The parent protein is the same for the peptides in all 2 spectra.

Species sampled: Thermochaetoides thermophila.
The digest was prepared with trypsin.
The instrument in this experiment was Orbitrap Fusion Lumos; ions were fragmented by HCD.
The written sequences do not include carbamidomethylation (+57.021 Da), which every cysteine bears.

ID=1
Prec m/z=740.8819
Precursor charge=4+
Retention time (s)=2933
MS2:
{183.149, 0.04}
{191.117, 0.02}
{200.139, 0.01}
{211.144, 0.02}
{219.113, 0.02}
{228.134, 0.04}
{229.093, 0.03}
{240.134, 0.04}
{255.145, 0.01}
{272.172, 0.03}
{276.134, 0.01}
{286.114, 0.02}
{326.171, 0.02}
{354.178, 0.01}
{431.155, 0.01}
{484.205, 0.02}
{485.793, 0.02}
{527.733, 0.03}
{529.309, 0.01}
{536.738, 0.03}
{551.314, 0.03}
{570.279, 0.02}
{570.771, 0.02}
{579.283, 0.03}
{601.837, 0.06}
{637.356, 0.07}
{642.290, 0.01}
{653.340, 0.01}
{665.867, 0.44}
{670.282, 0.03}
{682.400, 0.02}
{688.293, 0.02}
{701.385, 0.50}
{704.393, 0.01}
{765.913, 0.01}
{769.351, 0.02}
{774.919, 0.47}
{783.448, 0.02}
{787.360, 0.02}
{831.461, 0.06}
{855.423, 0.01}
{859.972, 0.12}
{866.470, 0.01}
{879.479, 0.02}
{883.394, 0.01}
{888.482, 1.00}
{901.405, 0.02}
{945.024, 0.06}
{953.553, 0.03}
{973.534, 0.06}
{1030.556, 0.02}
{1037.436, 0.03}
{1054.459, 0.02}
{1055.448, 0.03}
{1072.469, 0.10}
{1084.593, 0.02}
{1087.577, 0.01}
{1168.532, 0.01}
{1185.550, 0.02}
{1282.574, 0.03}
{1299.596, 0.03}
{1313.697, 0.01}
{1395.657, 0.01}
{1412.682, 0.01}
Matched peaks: 183.149 -> IP-CO internal, 191.117 -> FA-CO internal, 211.144 -> IP internal, 219.113 -> FA internal, 228.134 -> GIG internal, 229.093 -> NN internal, 240.134 -> b2-H2O+, 255.145 -> y2-NH3+, 272.172 -> y2+, 276.134 -> FAG internal, 286.114 -> NNG internal, 431.155 -> EDW internal, 484.205 -> b4-H2O+, 485.793 -> y9++, 527.733 -> b9-H2O++, 536.738 -> b9++, 551.314 -> y10++, 601.837 -> y11++, 637.356 -> y12++, 665.867 -> y13++, 670.282 -> b5-H2O+, 682.400 -> y6-NH3+, 688.293 -> b5+, 701.385 -> y14++, 765.913 -> y15-H2O++, 769.351 -> b6-H2O+, 774.919 -> y15++, 783.448 -> y7-NH3+, 787.360 -> b6+, 831.461 -> y16++, 859.972 -> y17++, 879.479 -> y18-H2O++, 883.394 -> b7-H2O+, 888.482 -> y18++, 901.405 -> b7+, 945.024 -> y19++, 953.553 -> y9-NH3+, 973.534 -> y20++, 1030.556 -> y21++, 1054.459 -> b9-H2O+, 1055.448 -> b9-NH3+, 1072.469 -> b9+, 1084.593 -> y10-NH3+, 1087.577 -> y22++, 1168.532 -> b10-NH3+, 1185.550 -> b10+, 1282.574 -> b12-NH3+, 1299.596 -> b12+, 1313.697 -> y13-NH3+, 1395.657 -> b13-NH3+, 1412.682 -> b13+
Peptide: EKEDWVNNGIGGLFAGATMGLTTGRIPR, probability 99%

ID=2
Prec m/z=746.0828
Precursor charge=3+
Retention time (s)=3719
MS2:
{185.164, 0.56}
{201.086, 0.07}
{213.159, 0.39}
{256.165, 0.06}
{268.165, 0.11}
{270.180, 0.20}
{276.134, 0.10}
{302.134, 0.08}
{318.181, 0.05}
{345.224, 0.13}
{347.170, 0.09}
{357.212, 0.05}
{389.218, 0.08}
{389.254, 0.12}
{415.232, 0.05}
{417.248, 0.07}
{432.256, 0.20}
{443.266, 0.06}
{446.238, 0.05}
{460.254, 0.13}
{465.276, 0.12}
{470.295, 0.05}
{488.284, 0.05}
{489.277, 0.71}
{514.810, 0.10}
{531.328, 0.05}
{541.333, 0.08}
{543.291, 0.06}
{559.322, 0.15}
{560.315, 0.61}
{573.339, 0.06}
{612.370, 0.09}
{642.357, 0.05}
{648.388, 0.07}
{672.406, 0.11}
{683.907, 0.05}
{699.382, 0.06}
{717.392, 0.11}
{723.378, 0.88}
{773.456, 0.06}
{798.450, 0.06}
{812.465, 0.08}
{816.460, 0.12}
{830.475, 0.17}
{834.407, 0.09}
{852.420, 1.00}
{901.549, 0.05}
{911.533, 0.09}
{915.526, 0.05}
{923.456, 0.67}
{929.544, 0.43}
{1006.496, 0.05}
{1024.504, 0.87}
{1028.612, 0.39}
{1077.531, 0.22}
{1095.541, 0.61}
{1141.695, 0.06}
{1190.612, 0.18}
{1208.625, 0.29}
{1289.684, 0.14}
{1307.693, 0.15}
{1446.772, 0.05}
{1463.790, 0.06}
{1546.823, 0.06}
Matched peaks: 185.164 -> a2+, 201.086 -> AE internal, 213.159 -> b2+, 256.165 -> AAL internal, 270.180 -> b3+, 276.134 -> GFA internal, 302.134 -> TAE internal, 318.181 -> LGF internal, 345.224 -> y3+, 347.170 -> GFAA internal, 357.212 -> AALT internal, 389.218 -> LGFA internal, 389.254 -> a4+, 415.232 -> y4-NH3+, 417.248 -> b4+, 432.256 -> y4+, 488.284 -> b5+, 489.277 -> y5+, 531.328 -> a6+, 543.291 -> y6-NH3+, 559.322 -> b6+, 560.315 -> y6+, 672.406 -> b7+, 723.378 -> y7+, 773.456 -> b8+, 812.465 -> b9-H2O+, 830.475 -> b9+, 834.407 -> y8-H2O+, 852.420 -> y8+, 901.549 -> a10+, 911.533 -> b10-H2O+, 923.456 -> y9+, 929.544 -> b10+, 1006.496 -> y10-H2O+, 1024.504 -> y10+, 1028.612 -> b11+, 1077.531 -> y11-H2O+, 1095.541 -> y11+, 1141.695 -> b12+, 1190.612 -> y12-H2O+, 1208.625 -> y12+, 1289.684 -> y13-H2O+, 1307.693 -> y13+, 1463.790 -> y15+, 1546.823 -> y16-H2O+
Peptide: VLGFAALTGVVLATAEYAGSGLR, probability 99%

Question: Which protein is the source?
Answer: NADH-ubiquinone oxidoreductase-like protein (CTHT_0016630, G0S2B3, Chaetomium thermophilum).

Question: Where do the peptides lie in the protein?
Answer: EKEDWVNNGIGGLFAGATMGLTTGRIPR (81-108), VLGFAALTGVVLATAEYAGSGLR (109-131).

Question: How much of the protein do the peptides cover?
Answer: 51 of 199 residues, which is 26%.